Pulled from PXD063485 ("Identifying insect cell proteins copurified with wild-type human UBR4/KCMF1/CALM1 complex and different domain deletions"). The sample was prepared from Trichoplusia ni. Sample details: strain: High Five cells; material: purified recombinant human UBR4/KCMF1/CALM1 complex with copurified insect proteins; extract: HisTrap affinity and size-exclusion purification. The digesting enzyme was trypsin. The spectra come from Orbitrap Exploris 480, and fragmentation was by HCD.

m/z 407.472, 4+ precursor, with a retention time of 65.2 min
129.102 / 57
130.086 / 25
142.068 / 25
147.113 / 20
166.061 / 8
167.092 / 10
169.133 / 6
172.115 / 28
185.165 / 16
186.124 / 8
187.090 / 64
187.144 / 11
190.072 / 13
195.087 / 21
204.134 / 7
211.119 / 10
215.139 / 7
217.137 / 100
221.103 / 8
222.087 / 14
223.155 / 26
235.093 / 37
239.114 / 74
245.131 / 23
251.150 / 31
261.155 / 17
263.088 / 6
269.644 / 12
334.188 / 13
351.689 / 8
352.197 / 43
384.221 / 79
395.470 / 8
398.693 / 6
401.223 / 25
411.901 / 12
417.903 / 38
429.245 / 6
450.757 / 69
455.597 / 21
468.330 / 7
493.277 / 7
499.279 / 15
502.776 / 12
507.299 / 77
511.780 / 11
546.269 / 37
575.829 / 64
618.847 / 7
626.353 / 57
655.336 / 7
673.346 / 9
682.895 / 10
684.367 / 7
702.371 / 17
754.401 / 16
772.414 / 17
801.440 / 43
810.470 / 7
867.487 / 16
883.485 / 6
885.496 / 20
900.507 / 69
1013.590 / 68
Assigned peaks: y1 at 147.113, y2 at 204.134, y3 at 261.155, y6 at 546.269, y7 at 702.371, y7^2 at 351.689, y8 at 801.440, y8^2 at 401.223, y9 at 900.507, y9^2 at 450.757, y10 at 1013.590, y10^2 at 507.299, y11^2 at 575.829, y11^3 at 384.221, y12^2 at 626.353, y12^3 at 417.903, y13^2 at 682.895, y13^3 at 455.597, y14^3 at 499.279, b2 at 263.088, y1-18 at 129.102, y1-17 at 130.086, y2-18 at 186.124, y9-17 at 883.485, a2 at 235.093, internal LT-28 at 187.144, internal TH-28 at 211.119, internal LT at 215.139, internal ML-28 at 217.137, internal TH-18 at 221.103, internal HL-28 at 223.155, internal TH at 239.114, internal ML at 245.131, internal HL at 251.150, internal LTH-18 at 334.188, internal LTH at 352.197, internal LVVR at 468.330
Interpretation: MMLTHLVVRPGMGGK, probability 99%
Modifications: none | Formula: C70H123N21O17S3 | Monoisotopic mass: 1625.8568 Da | Intensity explained: 76% | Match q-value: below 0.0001 | From protein: Chromodomain-helicase-DNA-binding protein Mi-2 homolog isoform X1 (LOC113504594, A0A7E5WPT3) | Position in protein: 1197-1211 | Precursor neutral mass: 1625.859 Da | Order not fixed by the main ion series: P10-M12